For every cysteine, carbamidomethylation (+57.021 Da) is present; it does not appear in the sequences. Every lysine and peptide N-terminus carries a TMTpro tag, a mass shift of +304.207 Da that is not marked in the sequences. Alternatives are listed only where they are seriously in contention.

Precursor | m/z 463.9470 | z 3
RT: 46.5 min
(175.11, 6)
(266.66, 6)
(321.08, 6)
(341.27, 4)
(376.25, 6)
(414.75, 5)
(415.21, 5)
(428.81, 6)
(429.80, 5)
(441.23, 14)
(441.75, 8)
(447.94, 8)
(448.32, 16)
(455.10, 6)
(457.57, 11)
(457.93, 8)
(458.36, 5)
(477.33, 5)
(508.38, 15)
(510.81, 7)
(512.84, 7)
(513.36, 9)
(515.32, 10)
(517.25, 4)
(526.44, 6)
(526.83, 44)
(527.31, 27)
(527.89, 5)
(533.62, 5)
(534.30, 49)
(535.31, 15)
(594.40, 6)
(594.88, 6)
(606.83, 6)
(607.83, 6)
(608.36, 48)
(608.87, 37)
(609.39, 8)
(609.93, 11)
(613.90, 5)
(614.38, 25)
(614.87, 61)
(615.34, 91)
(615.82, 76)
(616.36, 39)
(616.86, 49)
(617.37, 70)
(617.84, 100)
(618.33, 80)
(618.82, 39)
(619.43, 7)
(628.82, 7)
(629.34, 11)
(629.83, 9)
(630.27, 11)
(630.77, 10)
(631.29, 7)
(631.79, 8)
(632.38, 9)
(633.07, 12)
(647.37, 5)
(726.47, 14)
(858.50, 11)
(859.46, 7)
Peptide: ARPNIPVYR
Confidence: 99%
Could also be: none in contention
PTMs: only the fixed ones; Theoretical neutral mass: 1388.8213 Da; Precursor mass error: -1.5 ppm; Share of listed intensity explained: 19%; Bonds covered: 8 of 8; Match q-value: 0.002
Ion assignments:
* 534.30 = y4
* 608.36 = b8++
* 526.83 = b7++
* 535.31 = y4 iso1
* 629.34 = b3
* 858.50 = y7
* 515.32 = b2-NH3
* 457.93 = precursor-H2O+++
* 859.46 = y7 iso1
* 376.25 = b1
* 428.81 = b5++
* 175.11 = y1
* 647.37 = y5
* 477.33 = b6++

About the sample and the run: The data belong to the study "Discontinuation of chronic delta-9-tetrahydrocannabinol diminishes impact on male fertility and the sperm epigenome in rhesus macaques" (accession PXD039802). Sampled organism(s): Macaca mulatta. Conditions of this sample: run type: fraction series; material: seminal fluid; mixed conditions: pre-THC, moderate THC, heavy THC and post-discontinuation samples plus pooled reference. The protein sample was treated with trypsin for digestion. Instrument | Orbitrap Fusion. MS2 resolution: low (0.5 m/z tolerance).